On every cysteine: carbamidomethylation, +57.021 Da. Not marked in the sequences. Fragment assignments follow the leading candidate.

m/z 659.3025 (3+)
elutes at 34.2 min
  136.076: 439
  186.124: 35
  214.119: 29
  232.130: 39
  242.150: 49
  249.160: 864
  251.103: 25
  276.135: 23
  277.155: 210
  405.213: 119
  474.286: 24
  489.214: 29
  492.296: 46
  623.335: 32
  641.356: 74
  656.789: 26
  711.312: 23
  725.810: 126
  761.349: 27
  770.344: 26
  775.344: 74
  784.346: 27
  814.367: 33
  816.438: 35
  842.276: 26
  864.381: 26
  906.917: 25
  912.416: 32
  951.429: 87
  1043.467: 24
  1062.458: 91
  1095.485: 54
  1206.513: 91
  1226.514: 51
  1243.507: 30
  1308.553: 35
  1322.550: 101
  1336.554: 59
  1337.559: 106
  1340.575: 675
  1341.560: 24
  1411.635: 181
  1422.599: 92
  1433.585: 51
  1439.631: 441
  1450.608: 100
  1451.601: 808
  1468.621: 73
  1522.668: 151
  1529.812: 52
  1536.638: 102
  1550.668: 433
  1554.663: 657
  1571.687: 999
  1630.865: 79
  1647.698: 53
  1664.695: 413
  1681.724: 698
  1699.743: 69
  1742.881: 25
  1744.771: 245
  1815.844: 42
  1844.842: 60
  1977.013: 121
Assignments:
* 232.13 = y_2
* 1043.47 = y_9
* 1571.69 = y_14
* 1699.74 = y_15
* 906.92 = y_16++
* 277.16 = b_2
* 405.21 = b_3
* 1744.77 = b_15
* 214.12 = y_2-H2O
* 1554.66 = y_14-NH3
* 1681.72 = y_15-H2O
* 864.38 = b_15-NH3++
* 249.16 = a_2
* 242.15 = int(IQ)
* 136.08 = Y immonium
Match: YIQPSTQDREHSGMNVN, high, 90%
Mods: none
Molecular formula: C81H126N26O30S
Mass error: +0.1 ppm
Intensity explained: 45%
Bond coverage: 5 of 16
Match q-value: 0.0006
Protein: RNA-binding protein 6 (RBM6, P78332)
Position in protein: 295-311
Protein's organism: Homo sapiens
Measured neutral mass: 1974.886 Da
Order not shown by the fragments: P4-D8, R9-N15, V16-N17

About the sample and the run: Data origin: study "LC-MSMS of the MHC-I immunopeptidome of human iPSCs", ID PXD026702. The specimen is from Homo sapiens. The sample: strain: Fibro-iPSC; material: cells; treatment: untreated; extract: MHC class I immunoprecipitation (W6/32). Prep note: protease digestion skipped. Instrument of acquisition: Q Exactive HF.